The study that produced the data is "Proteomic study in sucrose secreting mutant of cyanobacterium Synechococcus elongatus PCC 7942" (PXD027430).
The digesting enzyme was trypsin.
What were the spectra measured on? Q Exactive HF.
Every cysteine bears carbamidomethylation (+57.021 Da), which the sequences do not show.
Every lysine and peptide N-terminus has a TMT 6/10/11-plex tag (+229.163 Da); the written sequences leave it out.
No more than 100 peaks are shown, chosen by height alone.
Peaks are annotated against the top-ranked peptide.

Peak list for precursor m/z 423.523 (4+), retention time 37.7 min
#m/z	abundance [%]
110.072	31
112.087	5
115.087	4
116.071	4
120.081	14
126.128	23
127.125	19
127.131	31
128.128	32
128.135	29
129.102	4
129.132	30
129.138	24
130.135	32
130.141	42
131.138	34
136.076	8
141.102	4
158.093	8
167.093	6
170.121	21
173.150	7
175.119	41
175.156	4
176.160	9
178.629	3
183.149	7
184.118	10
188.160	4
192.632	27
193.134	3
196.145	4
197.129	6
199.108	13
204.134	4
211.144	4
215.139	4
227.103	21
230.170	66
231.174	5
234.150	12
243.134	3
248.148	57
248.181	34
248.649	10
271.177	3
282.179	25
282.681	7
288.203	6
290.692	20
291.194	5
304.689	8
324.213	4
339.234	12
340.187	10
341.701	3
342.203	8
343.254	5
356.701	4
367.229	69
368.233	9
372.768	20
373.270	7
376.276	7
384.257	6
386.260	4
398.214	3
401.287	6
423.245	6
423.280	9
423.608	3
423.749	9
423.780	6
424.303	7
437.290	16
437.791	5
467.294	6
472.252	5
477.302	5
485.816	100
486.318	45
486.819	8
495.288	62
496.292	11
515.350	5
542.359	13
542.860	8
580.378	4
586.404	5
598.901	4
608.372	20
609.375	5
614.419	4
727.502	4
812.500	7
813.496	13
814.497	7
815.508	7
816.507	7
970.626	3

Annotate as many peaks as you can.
[(110.072, "imm(H)"), (112.087, "imm(R-NH3)"), (126.128, "reporter"), (127.125, "reporter"), (127.131, "reporter"), (128.128, "reporter"), (128.135, "reporter"), (129.132, "reporter"), (129.138, "reporter"), (130.135, "reporter"), (130.141, "reporter"), (131.138, "reporter"), (158.093, "y1-NH3"), (175.119, "y1"), (183.149, "LP-CO internal"), (184.118, "b1(2+)"), (199.108, "PE-CO internal"), (211.144, "LP internal"), (215.139, "EL-CO internal"), (227.103, "PE internal"), (230.170, "cleaved tag"), (231.174, "cleaved tag 13C"), (243.134, "EL internal"), (248.148, "b2(2+)"), (248.649, "b2(2+) 13C"), (304.689, "b3(2+)"), (324.213, "y6(3+)"), (339.234, "a1"), (340.187, "LPE internal"), (342.203, "ELV internal"), (367.229, "b1"), (368.233, "b1 13C"), (372.768, "y4(2+)"), (373.270, "y4(2+) 13C"), (437.290, "y5(2+)"), (437.791, "y5(2+) 13C"), (467.294, "a2"), (477.302, "y6-NH3(2+)"), (485.816, "y6(2+)"), (486.318, "y6(2+) 13C"), (486.819, "y6(2+) 13C2"), (495.288, "b2"), (496.292, "b2 13C"), (515.350, "y2-NH3"), (542.359, "y7(2+)"), (542.860, "y7(2+) 13C"), (580.378, "a3"), (598.901, "y8(2+)"), (608.372, "b3"), (609.375, "b3 13C"), (614.419, "y3-NH3"), (727.502, "y4-NH3"), (970.626, "y6")]

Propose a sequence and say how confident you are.
HQLLPELVKR (very high)

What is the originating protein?
peptidylprolyl isomerase (Synpcc7942_1906, Q31LY3), residues 31 to 40.

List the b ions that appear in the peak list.
b1, b2 and b3.

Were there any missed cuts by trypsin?
1: after K9.

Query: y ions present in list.
y1, y4, y5, y6, y7 and y8.